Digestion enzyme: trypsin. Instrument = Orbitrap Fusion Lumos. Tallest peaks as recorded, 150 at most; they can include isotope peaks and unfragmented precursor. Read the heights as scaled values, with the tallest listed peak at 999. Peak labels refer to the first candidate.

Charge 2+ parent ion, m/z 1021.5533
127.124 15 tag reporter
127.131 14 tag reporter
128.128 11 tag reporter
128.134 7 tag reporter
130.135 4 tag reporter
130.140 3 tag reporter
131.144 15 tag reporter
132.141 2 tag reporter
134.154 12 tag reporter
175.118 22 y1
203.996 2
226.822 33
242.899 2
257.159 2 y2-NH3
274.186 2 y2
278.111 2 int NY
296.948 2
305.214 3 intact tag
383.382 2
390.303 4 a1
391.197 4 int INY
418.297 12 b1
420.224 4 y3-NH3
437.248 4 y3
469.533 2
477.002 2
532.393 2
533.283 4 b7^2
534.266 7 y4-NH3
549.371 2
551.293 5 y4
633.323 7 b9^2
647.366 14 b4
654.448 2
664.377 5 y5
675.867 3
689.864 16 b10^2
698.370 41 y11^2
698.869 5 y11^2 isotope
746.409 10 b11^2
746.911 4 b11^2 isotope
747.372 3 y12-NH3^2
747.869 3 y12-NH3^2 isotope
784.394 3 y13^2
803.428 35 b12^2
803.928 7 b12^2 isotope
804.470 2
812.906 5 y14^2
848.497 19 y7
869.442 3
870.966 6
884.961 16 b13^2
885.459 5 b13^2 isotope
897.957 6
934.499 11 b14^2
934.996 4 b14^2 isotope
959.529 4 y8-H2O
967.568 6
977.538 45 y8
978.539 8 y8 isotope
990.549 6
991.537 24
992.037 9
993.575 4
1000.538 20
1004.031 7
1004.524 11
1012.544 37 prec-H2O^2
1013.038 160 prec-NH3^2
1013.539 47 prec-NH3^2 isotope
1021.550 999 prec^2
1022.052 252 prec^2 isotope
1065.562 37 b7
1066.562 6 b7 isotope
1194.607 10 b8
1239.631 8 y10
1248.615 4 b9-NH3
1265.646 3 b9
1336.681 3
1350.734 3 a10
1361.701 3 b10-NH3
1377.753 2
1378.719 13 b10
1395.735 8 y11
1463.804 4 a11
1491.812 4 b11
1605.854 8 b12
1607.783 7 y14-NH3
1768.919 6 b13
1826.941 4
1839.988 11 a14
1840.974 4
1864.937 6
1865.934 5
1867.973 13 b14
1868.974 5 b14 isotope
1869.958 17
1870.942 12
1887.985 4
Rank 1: [TMTpro]-IGGDRFDEAIINYVR, probability 99%
Elemental formula: C85[13C]7H145N23[15N]2O27
Monoisotopic mass: 2041.0917 Da
Precursor error: +0.2 ppm
Explained intensity: 91%
Bonds covered: 12 of 14
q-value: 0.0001
Stretches of unproven order: G3-D4, F6-D7